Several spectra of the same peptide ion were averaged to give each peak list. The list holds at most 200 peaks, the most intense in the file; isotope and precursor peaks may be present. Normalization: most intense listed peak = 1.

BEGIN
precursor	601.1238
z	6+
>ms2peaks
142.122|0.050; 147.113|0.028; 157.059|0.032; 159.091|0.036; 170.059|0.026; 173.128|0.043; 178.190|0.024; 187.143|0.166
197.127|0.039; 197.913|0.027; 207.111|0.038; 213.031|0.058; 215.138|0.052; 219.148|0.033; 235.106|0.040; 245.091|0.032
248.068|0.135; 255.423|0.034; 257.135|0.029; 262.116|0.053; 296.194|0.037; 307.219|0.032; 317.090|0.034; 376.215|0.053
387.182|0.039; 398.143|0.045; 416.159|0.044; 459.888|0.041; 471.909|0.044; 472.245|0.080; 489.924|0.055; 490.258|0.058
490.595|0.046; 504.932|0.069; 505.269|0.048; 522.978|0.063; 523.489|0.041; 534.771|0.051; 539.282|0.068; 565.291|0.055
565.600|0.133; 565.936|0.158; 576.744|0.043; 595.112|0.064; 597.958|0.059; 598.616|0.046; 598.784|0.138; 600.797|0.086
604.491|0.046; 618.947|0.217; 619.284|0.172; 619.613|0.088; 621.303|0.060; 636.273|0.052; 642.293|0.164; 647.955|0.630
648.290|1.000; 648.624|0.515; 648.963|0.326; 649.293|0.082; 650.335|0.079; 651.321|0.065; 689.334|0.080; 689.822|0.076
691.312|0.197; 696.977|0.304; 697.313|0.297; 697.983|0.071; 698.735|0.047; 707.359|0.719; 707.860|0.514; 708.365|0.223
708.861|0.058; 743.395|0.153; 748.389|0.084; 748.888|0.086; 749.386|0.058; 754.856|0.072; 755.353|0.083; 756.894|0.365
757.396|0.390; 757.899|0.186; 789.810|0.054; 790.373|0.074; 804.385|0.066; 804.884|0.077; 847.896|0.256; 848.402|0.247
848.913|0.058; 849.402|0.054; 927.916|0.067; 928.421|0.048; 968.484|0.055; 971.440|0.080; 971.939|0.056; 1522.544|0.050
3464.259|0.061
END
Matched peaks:
147.113  y1 +K
376.215  y3 +TQ
539.282  y4 +Y
790.373  y6 +NH
689.334  y11(2+)
459.888  y11(3+)
754.856  y12(2+) +M
804.385  y13(2+) +V
847.896  y14(2+) +S
565.600  y14(3+)
927.916  y15(2+) +C[Carbamidomethyl]
618.947  y15(3+)
971.440  y16(2+) +S
647.955  y16(3+)
696.977  y17(3+) +F
215.138  b2 +LT
650.335  b11(2+)
472.245  b12(3+) +N[Deamidated]
757.396  b13(2+) +V
387.182  y6-NH3(2+)
197.127  b2-H2O
296.194  b3-H2O
748.389  b13-H2O(2+)
748.888  b13-NH3(2+)
187.143  a2
398.143  internal-MHE
159.091  W immonium
565.936  y14(3+) M+1
619.284  y15(3+) M+1
619.613  y15(3+) M+2
648.290  y16(3+) M+1
648.624  y16(3+) M+2
648.963  y16(3+) M+3
697.313  y17(3+) M+1
749.386  b13-NH3(2+) M+1
755.353  y12(2+) M+1
757.899  b13(2+) M+1
804.884  y13(2+) M+1
848.402  y14(2+) M+1
848.913  y14(2+) M+2
849.402  y14(2+) M+3
928.421  y15(2+) M+1
971.939  y16(2+) M+1
ID: LTVDKSRWQQGN[Deamidated]VFSC[Carbamidomethyl]SVMHEALHNHYTQK, probability 60%; LTVDKSRWQQ[Deamidated]GNVFSC[Carbamidomethyl]SVMHEALHNHYTQK, probability 15%; LTVDKSRWQ[Deamidated]QGNVFSC[Carbamidomethyl]SVMHEALHNHYTQK, probability 10%

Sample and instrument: Which fragmentation method? HCD.